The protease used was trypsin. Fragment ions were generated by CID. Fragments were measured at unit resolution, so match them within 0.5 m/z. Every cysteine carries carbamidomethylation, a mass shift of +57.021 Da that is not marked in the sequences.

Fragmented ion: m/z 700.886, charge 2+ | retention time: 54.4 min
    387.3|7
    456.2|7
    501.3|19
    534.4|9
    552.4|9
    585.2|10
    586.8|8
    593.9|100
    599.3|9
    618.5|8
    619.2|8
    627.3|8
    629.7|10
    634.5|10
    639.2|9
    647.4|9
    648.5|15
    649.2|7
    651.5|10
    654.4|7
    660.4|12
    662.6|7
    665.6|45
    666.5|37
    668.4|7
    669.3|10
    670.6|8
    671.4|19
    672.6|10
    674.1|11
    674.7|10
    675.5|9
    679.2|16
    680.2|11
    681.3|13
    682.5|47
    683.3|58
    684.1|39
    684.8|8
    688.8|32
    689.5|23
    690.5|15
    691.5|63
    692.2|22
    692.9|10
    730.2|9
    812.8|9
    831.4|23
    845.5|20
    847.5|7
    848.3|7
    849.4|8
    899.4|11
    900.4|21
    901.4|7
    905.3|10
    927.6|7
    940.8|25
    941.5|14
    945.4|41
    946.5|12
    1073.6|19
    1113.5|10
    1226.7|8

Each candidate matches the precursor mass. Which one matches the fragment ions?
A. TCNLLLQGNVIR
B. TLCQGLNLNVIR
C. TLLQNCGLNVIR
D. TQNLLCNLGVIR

Choice C (TLLQNCGLNVIR).

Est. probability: 0.99
Peak assignments:
- 593.9: y(10)^2
- 691.5: p-H2O^2
- 945.4: y(8)
- 831.4: y(7)
- 900.4: b(8)
- 671.4: y(6)
- 1073.6: y(9)
- 501.3: y(4)
- 946.5: y(8) 13C
- 1113.5: b(10)
- 730.2: b(6)
- 1226.7: b(11)
- 456.2: b(4)
- 387.3: y(3)
- 654.4: y(6)-NH3
- 901.4: b(8) 13C